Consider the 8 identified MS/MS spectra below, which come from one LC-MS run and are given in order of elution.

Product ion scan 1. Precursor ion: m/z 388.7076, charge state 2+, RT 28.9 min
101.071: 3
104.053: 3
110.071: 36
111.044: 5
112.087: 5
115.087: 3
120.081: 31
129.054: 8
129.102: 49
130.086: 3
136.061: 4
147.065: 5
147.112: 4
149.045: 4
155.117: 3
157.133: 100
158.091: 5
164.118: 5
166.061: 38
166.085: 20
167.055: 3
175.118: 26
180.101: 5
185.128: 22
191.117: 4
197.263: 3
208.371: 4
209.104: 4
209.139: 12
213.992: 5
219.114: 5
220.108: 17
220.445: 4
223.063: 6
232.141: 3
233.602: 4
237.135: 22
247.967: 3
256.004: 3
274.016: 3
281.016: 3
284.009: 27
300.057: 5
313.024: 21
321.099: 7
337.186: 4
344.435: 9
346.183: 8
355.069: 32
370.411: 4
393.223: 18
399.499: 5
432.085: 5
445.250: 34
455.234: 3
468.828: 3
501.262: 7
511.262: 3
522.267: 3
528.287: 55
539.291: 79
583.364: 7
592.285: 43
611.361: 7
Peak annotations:
| m/z | ion |
|---|---|
| 104.053 | imm M |
| 112.087 | imm R-NH3 |
| 157.133 | a2 |
| 158.091 | y1-NH3 |
| 175.118 | y1 |
| 185.128 | b2 |
| 232.141 | y2 |
| 346.183 | y3 |
| 445.250 | y4 |
| 528.287 | y5-CH4SO |
| 592.285 | y5 |
Likeliest peptide: AIM[Oxidation]VNGR
Reliability: 0.99
Formula: C31H57N11O10S | Stretches of unproven order: A1-I2

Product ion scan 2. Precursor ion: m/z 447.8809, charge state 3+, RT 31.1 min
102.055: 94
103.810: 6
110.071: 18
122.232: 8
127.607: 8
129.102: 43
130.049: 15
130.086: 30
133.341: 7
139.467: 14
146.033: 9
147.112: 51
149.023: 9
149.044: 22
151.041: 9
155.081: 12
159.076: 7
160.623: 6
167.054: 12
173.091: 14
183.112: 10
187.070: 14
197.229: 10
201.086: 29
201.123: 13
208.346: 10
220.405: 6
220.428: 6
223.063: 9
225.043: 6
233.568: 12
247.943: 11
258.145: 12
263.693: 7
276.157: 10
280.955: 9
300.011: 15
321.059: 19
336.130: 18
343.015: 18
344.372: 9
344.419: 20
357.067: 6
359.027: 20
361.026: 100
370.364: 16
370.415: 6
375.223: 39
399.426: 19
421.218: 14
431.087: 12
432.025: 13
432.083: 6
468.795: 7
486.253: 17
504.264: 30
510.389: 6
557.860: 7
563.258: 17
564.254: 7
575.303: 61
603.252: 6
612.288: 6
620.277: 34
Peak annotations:
| m/z | ion |
|---|---|
| 102.055 | a1 |
| 110.071 | imm H |
| 129.102 | y1-H2O |
| 130.086 | y1-NH3 |
| 147.112 | y1 |
| 258.145 | y2-H2O |
| 276.157 | y2 |
| 336.130 | b3-H2O |
| 375.223 | y3 |
| 486.253 | y4-H2O |
| 504.264 | y4 |
| 563.258 | b5-H2O |
| 575.303 | y5 |
| 620.277 | b6-H2O |
Likeliest peptide: ESHLNGEAEVEK
Reliability: 0.90
Formula: C55H88N16O23 | Stretches of unproven order: E1-E7

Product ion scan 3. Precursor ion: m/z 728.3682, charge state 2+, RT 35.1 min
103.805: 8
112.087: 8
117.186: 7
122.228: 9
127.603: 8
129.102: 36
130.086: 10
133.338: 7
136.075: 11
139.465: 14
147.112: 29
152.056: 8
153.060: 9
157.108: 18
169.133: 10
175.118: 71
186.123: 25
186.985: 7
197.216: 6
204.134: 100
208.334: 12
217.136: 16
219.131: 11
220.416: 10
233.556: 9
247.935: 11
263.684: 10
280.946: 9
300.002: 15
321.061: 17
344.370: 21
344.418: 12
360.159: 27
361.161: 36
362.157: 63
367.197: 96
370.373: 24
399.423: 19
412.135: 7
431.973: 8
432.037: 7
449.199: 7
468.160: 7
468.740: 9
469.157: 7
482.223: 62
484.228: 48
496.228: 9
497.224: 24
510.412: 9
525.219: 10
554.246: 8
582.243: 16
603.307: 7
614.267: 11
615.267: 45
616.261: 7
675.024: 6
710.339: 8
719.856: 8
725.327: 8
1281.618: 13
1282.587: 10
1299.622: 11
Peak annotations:
| m/z | ion |
|---|---|
| 112.087 | imm R-NH3 |
| 136.075 | imm Y |
| 157.108 | y1-H2O |
| 175.118 | y1 |
| 603.307 | y5 |
| 719.856 | parent-NH3++ |
| 725.327 | b5 |
| 1281.618 | b10 |
| 1282.587 | y10-NH3 |
| 1299.622 | y10 |
Likeliest peptide: REFYEKPTTER
Reliability: 0.90
Formula: C64H98N18O21 | Stretches of unproven order: E2-E5, P7-E10

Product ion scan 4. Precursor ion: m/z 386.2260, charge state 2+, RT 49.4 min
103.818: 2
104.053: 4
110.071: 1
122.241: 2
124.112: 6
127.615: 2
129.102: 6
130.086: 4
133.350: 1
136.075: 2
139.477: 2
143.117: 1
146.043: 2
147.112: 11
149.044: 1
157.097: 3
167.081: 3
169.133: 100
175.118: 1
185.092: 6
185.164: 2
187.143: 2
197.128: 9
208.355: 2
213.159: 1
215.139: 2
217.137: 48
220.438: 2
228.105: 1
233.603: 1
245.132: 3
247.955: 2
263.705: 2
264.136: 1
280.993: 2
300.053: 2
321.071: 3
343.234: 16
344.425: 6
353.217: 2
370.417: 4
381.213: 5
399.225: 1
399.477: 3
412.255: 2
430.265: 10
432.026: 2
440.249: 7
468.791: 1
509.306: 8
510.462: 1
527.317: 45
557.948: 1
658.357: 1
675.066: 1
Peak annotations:
| m/z | ion |
|---|---|
| 104.053 | imm M |
| 129.102 | y1-H2O |
| 130.086 | y1-NH3 |
| 147.112 | y1 |
| 157.097 | PS-CO internal |
| 167.081 | PS-H2O internal |
| 169.133 | PV-CO internal |
| 185.092 | PS internal |
| 197.128 | PV internal |
| 217.137 | a2 |
| 245.132 | b2 |
| 343.234 | y3 |
| 381.213 | PSPV internal |
| 412.255 | y4-H2O |
| 430.265 | y4 |
| 509.306 | y5-H2O |
| 527.317 | y5 |
| 658.357 | y6 |
Likeliest peptide: LMPSPVK
Reliability: 0.99
Formula: C35H62N8O9S | Stretches of unproven order: P5-V6

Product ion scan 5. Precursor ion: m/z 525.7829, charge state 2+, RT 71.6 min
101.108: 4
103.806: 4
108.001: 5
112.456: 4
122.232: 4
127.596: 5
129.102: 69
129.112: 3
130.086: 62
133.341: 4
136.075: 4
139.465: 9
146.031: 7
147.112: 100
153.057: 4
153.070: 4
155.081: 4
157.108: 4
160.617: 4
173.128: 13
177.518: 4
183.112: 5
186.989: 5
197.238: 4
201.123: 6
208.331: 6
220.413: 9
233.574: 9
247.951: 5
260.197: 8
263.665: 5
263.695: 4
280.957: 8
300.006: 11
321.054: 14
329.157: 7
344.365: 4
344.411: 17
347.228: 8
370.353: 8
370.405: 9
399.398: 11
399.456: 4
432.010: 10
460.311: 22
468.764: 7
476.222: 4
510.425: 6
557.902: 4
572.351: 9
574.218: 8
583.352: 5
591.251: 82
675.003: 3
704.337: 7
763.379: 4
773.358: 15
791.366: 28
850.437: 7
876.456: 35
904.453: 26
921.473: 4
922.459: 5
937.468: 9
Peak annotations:
| m/z | ion |
|---|---|
| 101.108 | imm K |
| 129.102 | y1-H2O |
| 129.112 | a1 |
| 130.086 | y1-NH3 |
| 147.112 | y1 |
| 173.128 | LS-CO internal |
| 183.112 | LS-H2O internal |
| 201.123 | LS internal |
| 260.197 | y2 |
| 329.157 | b3 |
| 347.228 | y3 |
| 460.311 | y4 |
| 476.222 | b4 |
| 574.218 | b5-NH3 |
| 591.251 | b5 |
| 704.337 | b6 |
| 773.358 | b7-H2O |
| 791.366 | b7 |
| 876.456 | y8-H2O |
| 904.453 | b8 |
Likeliest peptide: RGDFDLSLK
Reliability: 0.99
Formula: C46H75N13O15 | Stretches of unproven order: R1-D3

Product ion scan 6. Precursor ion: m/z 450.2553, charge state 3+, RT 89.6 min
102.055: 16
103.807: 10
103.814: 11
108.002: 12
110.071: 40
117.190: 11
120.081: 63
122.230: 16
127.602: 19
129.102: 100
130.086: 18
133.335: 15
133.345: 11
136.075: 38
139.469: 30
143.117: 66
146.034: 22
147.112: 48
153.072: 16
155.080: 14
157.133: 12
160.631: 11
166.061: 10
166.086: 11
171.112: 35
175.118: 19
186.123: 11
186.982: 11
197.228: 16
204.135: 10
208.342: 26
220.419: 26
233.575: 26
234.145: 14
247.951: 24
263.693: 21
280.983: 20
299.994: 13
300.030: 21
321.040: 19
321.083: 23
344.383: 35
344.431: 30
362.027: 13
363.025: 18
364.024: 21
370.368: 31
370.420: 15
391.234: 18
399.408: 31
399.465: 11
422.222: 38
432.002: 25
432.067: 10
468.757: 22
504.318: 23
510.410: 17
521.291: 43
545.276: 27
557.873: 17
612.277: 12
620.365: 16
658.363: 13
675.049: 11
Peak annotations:
| m/z | ion |
|---|---|
| 129.102 | y1-H2O |
| 130.086 | y1-NH3 |
| 147.112 | y1 |
| 234.145 | y2 |
| 422.222 | y4 |
| 521.291 | y5 |
| 545.276 | b6 |
| 620.365 | y6 |
| 658.363 | b7 |
Likeliest peptide: VM[Oxidation]AGLGIAVVSTSK
Reliability: 0.90
Formula: C58H105N15O19S | Stretches of unproven order: V1-G6, S11-T12

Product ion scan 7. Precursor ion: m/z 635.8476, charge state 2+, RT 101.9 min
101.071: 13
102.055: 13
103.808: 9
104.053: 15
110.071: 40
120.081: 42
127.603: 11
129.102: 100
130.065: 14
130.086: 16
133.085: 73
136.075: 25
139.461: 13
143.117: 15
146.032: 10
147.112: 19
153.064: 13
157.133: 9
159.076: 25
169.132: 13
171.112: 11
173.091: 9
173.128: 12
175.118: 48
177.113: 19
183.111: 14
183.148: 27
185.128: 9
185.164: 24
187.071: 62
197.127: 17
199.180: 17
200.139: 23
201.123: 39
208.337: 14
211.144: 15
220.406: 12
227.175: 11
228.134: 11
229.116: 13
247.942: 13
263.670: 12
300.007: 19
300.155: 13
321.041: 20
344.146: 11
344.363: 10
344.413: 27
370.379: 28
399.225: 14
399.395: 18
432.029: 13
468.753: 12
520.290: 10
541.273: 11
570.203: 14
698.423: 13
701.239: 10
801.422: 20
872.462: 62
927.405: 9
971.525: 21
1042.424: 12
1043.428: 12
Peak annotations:
| m/z | ion |
|---|---|
| 101.071 | imm Q |
| 102.055 | imm E |
| 110.071 | imm H |
| 120.081 | imm F |
| 129.102 | y1-H2O |
| 130.086 | y1-NH3 |
| 147.112 | y1 |
| 159.076 | a2 |
| 187.071 | b2 |
| 300.155 | b3 |
| 399.225 | b4 |
| 541.273 | y4 |
| 801.422 | y6 |
| 872.462 | y7 |
| 971.525 | y8 |
Likeliest peptide: DALVAFLEQHK
Reliability: 0.90
Formula: C58H91N15O17 | Stretches of unproven order: D1-A2, F6-L7, E8-H10

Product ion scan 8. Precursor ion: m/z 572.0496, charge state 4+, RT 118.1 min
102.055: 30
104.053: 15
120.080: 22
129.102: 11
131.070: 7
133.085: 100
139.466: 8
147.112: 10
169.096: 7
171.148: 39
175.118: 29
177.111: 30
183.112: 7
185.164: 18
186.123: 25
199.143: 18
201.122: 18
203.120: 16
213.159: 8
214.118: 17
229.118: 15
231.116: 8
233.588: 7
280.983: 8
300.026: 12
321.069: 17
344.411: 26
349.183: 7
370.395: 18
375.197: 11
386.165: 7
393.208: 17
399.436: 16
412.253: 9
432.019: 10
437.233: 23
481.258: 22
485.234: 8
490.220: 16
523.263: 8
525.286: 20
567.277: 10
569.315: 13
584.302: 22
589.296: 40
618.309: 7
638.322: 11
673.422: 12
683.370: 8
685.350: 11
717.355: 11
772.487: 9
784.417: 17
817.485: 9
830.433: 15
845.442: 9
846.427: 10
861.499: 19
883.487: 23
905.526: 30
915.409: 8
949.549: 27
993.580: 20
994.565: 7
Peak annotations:
| m/z | ion |
|---|---|
| 102.055 | imm E |
| 104.053 | imm M |
| 171.148 | a2 |
| 175.118 | y1 |
| 199.143 | b2 |
| 349.183 | y8+++ |
| 386.165 | NVGD internal |
| 412.253 | b4 |
| 523.263 | y8++ |
| 567.277 | b6-NH3 |
| 584.302 | b6 |
| 589.296 | y4 |
| 638.322 | y10++ |
| 683.370 | b7 |
| 915.409 | y7-NH3 |
Likeliest peptide: VVNVGDVVEVMVLDIDEERR
Reliability: 0.90
Formula: C97H165N27O34S | Stretches of unproven order: N3-V4, G5-D6, V8-V10, M11-V12, L13-D16, E17-R19

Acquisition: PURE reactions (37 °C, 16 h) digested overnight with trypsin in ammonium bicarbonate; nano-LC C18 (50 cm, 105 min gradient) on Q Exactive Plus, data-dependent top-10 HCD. Sample details: material: cell-free expression reaction (PURE system); time: 16 h at 37 °C; extract: tryptic digest. The digestion used trypsin.